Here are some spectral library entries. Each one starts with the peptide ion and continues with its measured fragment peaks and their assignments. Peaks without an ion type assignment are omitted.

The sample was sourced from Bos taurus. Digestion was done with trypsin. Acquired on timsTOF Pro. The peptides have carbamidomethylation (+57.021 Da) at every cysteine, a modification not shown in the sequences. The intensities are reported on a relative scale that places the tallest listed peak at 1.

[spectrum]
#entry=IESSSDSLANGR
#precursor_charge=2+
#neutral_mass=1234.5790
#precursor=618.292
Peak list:
- 243.1335, 0.51 b2
- 417.2170, 0.38 y4
- 488.2263, 0.33 y10-H2O++
- 706.2850, 0.13 b7
- 732.3538, 1.00 y7
- 819.3895, 0.31 y8
- 906.4204, 0.66 y9
- 976.4150, 0.16 y10-NH3
- 993.4433, 0.30 y10
- 1004.4415, 0.24 b10
Estimated probability: 99%